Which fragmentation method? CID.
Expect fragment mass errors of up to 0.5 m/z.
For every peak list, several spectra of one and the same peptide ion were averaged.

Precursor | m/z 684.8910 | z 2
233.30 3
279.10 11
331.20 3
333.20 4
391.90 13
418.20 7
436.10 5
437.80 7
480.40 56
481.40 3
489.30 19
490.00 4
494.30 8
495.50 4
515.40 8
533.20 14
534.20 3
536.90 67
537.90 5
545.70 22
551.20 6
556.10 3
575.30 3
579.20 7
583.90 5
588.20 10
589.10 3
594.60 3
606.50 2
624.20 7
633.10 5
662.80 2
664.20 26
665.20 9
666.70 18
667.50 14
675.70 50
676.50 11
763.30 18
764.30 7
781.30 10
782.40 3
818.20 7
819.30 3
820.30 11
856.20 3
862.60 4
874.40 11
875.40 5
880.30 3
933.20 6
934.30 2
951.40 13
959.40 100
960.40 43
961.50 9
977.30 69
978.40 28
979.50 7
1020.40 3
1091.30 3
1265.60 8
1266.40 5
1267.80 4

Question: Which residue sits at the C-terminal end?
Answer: That is arginine (R).

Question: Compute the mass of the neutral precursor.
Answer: 1367.767 Da = 2 × (m/z − 1.00728).

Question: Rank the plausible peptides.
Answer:
1) YDLPVILHSRR (98%)

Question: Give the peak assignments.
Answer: 279.10 [b2] | 331.20 [y2] | 391.90 [b3] | 418.20 [y3] | 480.40 [y8-H2O²⁺] | 489.30 [b4 or y8²⁺] | 536.90 [y9-H2O²⁺] | 545.70 [y9²⁺] | 588.20 [b5] | 589.10 [b5 M+1] | 675.70 [precursor-H2O²⁺] | 763.30 [y6-H2O] | 781.30 [y6] | 782.40 [y6 M+1] | 880.30 [y7] | 951.40 [b8] | 977.30 [y8] | 978.40 [y8 M+1] | 1020.40 [b9-H2O]

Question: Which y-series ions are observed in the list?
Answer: y2, y3, y6, y7, y8 and y9.

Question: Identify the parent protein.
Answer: Uncharacterized metal-dependent hydrolase YjjV (yjjV, P39408), residues 126 to 136.